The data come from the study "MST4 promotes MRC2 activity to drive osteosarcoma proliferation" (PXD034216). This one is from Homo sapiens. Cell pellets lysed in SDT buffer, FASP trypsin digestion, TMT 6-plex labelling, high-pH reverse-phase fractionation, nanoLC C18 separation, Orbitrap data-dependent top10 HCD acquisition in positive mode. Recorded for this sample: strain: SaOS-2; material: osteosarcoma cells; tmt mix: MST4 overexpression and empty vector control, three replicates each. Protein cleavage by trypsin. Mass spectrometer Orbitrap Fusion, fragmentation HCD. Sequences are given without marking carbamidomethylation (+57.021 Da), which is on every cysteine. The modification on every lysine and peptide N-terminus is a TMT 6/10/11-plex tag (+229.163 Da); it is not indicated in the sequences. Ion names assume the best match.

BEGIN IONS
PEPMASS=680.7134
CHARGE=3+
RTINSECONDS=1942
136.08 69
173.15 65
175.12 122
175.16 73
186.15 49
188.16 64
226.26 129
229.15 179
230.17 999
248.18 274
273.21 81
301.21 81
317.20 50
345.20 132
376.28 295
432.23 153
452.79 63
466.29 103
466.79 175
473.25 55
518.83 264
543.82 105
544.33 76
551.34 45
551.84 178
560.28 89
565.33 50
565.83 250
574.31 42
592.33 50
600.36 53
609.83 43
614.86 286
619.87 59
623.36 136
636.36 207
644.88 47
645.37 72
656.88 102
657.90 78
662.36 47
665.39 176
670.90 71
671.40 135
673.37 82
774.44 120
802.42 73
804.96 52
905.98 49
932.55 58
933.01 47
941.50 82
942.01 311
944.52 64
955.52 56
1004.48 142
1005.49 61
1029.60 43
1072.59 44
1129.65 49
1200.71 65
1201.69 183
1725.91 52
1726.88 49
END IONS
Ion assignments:
  376.28 y1 +K
  518.83 y5++
  619.87 y7++ +SD
  804.96 y11++
  317.20 b1 +S
  432.23 b2 +D
  560.28 b4 +AG
  673.37 b5 +L
  802.42 b6 +E
  1004.48 b8 +SD
  645.37 a5
  230.17 whole tag
First choice: SDAGLESDTAMKK, very strong, 99%
Monoisotopic mass: 2039.1177 Da
Mass error: +0.3 ppm
Share of listed intensity explained: 31%
Cleavages seen: 7 of 12
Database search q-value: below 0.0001
From protein: Nucleolar RNA helicase 2 (DDX21, Q9NR30)
Residues: 7-19
Protein's organism: Homo sapiens